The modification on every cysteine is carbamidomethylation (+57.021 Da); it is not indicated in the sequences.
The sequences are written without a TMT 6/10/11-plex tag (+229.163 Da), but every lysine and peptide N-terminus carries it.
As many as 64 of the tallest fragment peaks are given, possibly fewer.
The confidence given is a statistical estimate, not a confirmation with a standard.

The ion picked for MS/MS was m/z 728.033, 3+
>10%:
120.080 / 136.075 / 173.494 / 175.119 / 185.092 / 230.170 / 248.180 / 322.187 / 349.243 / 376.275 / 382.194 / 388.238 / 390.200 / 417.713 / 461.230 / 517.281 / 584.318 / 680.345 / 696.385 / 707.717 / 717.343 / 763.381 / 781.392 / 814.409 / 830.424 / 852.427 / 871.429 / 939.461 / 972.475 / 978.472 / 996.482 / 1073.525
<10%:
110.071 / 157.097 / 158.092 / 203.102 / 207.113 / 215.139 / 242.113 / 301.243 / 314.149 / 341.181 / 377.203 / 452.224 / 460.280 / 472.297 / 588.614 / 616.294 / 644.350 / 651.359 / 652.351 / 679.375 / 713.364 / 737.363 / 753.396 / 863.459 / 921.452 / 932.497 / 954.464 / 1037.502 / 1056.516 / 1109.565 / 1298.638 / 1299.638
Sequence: GTEYTASGLTTGTEYVFR
P(correct): 99%
Formula: C94[13C]4H149N22[15N]O33; Calculated monoisotopic mass: 2181.0793 Da; Measured neutral mass: 2181.077 Da
Peak annotations: {"tag ion": 230.170, "b_3": 517.281, "b_4": 680.345, "y_7": 871.429, "b_8": 996.482, "b_5": 781.392, "Imm-F": 120.080, "y_8": 972.475, "y_1": 175.119, "b_5-H2O": 763.381, "b_6": 852.427, "Imm-Y": 136.075, "b_8-H2O": 978.472, "y_9": 1073.525, "y_4": 584.318, "y_6": 814.409, "TT-H2O internal": 185.092, "b_7": 939.461, "y_2": 322.187, "b_2": 388.238, "a_5": 753.396, "a_4": 652.351, "y_5": 713.364, "b_7-H2O": 921.452, "y_8-H2O": 954.464, "TT internal": 203.102, "y_1-NH3": 158.092, "b_9": 1109.565, "LT internal": 215.139}

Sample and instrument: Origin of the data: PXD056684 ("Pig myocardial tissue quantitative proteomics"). The sample material stems from Sus scrofa domesticus. Conditions of this sample: strain: Large White; material: myocardial tissue. Proteins were cut into peptides with trypsin. Instrument: Orbitrap Fusion, HCD.